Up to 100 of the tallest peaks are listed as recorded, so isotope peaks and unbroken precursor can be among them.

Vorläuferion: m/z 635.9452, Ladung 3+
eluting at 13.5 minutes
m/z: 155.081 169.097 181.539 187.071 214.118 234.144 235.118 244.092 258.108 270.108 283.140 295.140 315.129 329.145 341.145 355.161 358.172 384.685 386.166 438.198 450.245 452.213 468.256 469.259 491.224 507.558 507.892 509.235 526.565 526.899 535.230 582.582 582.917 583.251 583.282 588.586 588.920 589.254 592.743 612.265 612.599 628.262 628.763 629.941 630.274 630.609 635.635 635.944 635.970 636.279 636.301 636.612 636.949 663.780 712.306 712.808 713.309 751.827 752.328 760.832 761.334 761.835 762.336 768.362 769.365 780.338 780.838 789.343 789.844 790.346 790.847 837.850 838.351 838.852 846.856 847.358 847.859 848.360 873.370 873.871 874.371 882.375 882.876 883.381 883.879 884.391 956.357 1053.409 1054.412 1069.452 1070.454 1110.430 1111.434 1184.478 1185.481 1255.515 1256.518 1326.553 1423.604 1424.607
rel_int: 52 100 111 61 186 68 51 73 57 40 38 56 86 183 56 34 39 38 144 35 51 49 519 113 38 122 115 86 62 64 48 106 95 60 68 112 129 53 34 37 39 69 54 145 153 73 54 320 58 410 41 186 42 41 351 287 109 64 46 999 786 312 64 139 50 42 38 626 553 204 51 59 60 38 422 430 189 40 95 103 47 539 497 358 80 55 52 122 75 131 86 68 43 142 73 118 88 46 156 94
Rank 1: AAADGPPAADGEDGQDPHSK
Confidence: 99%
PTMs: none; Elemental formula: C77H116N24O33; Share of listed intensity explained: 90%; Bonds covered: 14 of 19; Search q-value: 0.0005; Source protein: Thioredoxin domain-containing protein 5 (TXNDC5, Q8NBS9); Protein positions: 44-63; Organism: Homo sapiens; Precursor neutral mass: 1904.814 Da; Specificity: one end was not made by the enzyme
Labelled peaks: 155.081 -> internal GP | 169.097 -> internal PA | 187.071 -> internal AD | 214.118 -> b3 | 234.144 -> y2 | 235.118 -> internal PH | 244.092 -> internal QD | 258.108 -> internal AAD | 270.108 -> internal DGP | 283.140 -> y5-H2O 2+ | 315.129 -> internal AADG | 329.145 -> b4 | 341.145 -> internal QDP | 355.161 -> internal PAAD | 358.172 -> a5 | 384.685 -> y7 2+ | 386.166 -> b5 | 450.245 -> y4-H2O | 452.213 -> internal PPAAD | 468.256 -> y4 | 469.259 -> y4 13C | 509.235 -> internal PPAADG | 535.230 -> y10 2+ | 583.282 -> y5 | 588.586 -> y18 3+ | 588.920 -> y18 3+ 13C | 589.254 -> y18 3+ 13C2 | 592.743 -> y11 2+ | 612.265 -> y19 3+ | 612.599 -> y19 3+ 13C | 628.262 -> y12 2+ | 628.763 -> y12 2+ 13C | 629.941 -> p-H2O 3+ | 630.274 -> p-H2O 3+ 13C | 630.609 -> p-H2O 3+ 13C2 | 635.944 -> p 3+ | 636.279 -> p 3+ 13C | 636.612 -> p 3+ 13C2 | 636.949 -> p 3+ 13C3 | 663.780 -> y13 2+ | 712.306 -> y14 2+ | 712.808 -> y14 2+ 13C | 713.309 -> y14 2+ 13C2 | 751.827 -> y15-H2O 2+ | 752.328 -> y15-H2O 2+ 13C | 760.832 -> y15 2+ | 761.334 -> y15 2+ 13C | 761.835 -> y15 2+ 13C2 | 762.336 -> y15 2+ 13C3 | 768.362 -> y7 | 769.365 -> y7 13C | 780.338 -> y16-H2O 2+ | 780.838 -> y16-H2O 2+ 13C | 789.343 -> y16 2+ | 789.844 -> y16 2+ 13C | 790.346 -> y16 2+ 13C2 | 790.847 -> y16 2+ 13C3 | 837.850 -> y17-H2O 2+ | 838.351 -> y17-H2O 2+ 13C | 838.852 -> y17-H2O 2+ 13C2 | 846.856 -> y17 2+ | 847.358 -> y17 2+ 13C | 847.859 -> y17 2+ 13C2 | 848.360 -> y17 2+ 13C3 | 873.370 -> y18-H2O 2+ | 873.871 -> y18-H2O 2+ 13C | 874.371 -> y18-H2O 2+ 13C2 | 882.375 -> y18 2+ | 882.876 -> y18 2+ 13C | 883.381 -> y18 2+ 13C2 | 883.879 -> y18 2+ 13C3 | 1069.452 -> y10 | 1070.454 -> y10 13C | 1184.478 -> y11 | 1185.481 -> y11 13C | 1255.515 -> y12 | 1256.518 -> y12 13C | 1326.553 -> y13 | 1423.604 -> y14 | 1424.607 -> y14 13C

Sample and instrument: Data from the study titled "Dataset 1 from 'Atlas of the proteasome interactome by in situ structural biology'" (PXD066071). The sample material stems from Homo sapiens. Conditions of this sample: treatment: in situ SDA crosslinking with UV; fraction: SEC fraction 9. Digestion protease: trypsin. Acquisition instrument: Orbitrap Eclipse.